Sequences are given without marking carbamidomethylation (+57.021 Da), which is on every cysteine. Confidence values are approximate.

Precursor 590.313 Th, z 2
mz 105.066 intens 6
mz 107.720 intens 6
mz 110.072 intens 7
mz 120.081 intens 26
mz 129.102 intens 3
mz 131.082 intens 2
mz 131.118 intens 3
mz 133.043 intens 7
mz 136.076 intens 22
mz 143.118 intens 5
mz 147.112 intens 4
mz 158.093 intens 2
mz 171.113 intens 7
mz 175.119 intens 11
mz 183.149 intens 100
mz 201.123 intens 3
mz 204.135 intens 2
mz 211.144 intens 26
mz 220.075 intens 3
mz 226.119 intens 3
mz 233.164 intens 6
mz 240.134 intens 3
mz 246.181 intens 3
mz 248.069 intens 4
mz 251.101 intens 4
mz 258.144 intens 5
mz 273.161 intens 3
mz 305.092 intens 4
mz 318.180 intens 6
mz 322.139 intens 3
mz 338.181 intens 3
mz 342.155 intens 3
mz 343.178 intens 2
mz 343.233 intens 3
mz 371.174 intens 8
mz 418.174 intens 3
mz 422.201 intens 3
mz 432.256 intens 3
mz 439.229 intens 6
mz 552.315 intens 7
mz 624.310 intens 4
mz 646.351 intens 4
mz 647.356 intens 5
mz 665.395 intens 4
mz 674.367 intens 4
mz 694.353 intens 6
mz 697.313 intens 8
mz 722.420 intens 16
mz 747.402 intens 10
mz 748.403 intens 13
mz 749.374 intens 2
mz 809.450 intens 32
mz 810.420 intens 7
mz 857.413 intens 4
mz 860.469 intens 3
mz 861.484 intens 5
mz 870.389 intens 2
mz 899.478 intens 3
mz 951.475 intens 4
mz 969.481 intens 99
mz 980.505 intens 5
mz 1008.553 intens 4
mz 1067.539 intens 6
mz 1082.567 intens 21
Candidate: PICSGLLTYR, probability 0.99
Molecular formula: C52H86N14O15S | Intensity explained: 68% | Bonds covered: 9 of 9 | Organism: Homo sapiens | Neutral mass: 1178.611 Da
Explained peaks:
mz,ion
175.12,y1 +R
338.18,y2 +Y
439.23,y3 +T
552.32,y4 +L
665.40,y5 +L
722.42,y6 +G
809.45,y7 +S
969.48,y8 +C
1082.57,y9 +I
211.14,b2 +PI
371.17,b3 +C
158.09,y1-NH3
422.20,y3-NH3
951.48,y8-H2O
183.15,a2
343.18,a3
143.12,int. GL-CO
171.11,int. GL
220.08,int. CS-CO
240.13,int. SGL-H2O
248.07,int. CS
258.14,int. SGL
305.09,int. CSG
418.17,int. ICSG
133.04,C(cam) immonium
136.08,Y immonium

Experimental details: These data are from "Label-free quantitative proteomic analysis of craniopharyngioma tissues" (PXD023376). Sample source (organism): Homo sapiens. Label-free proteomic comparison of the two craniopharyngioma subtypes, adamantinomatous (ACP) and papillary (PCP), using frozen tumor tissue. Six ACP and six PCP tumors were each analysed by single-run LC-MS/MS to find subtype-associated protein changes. The sample: material: tumor tissue; clinical group: adamantinomatous craniopharyngioma. Peptides were generated by digestion with trypsin. Fragmentation by HCD; spectra measured on Q Exactive Plus.